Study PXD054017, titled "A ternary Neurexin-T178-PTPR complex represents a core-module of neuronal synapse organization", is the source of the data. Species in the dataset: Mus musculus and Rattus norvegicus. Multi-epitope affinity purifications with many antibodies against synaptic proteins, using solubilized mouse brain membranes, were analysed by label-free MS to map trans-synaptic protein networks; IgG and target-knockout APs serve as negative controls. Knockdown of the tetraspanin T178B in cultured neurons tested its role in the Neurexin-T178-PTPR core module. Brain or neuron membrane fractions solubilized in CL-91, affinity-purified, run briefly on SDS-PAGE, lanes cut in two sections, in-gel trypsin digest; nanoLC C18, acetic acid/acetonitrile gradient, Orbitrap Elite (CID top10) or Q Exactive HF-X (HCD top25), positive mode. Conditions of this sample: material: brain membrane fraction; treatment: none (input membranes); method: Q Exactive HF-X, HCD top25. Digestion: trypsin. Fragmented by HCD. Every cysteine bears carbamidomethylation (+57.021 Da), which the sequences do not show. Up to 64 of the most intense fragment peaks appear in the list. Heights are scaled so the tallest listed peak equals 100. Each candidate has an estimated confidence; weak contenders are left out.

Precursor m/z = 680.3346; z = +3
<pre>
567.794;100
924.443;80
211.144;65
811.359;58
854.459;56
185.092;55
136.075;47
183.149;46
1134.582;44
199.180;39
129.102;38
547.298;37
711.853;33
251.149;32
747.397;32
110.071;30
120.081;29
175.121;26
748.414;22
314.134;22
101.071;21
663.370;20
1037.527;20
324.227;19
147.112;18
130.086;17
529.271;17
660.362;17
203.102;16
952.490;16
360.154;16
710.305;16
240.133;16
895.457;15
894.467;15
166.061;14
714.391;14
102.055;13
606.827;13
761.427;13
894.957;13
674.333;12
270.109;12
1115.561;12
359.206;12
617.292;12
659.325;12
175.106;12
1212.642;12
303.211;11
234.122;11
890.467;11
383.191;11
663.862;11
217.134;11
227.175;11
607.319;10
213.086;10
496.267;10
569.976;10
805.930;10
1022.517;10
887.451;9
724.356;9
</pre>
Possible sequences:
#1 [Gln->pyro-Glu]-QKFETPGVM[Oxidation]QFSVEEKR, 0.99
Calculated monoisotopic mass: 2037.9830 Da | Precursor error: -0.5 ppm | Matched intensity: 18% | Bonds covered: 8 of 16 | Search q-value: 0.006 | From protein: 2-oxoglutarate dehydrogenase-like, mitochondrial (Ogdhl, E9Q7L0)
Fragment ions: y(12)^2 at 711.853, y(6) at 747.397, immonium F at 120.081, y(1) at 175.121, immonium Q at 101.071, y(5) at 660.362, b(2) at 240.133, y(7) M+1 at 895.457, y(7) at 894.467, immonium E at 102.055, parent-H2O^3 at 674.333, a(3) at 359.206, b(5) at 617.292, y(2) at 303.211, y(8) at 1022.517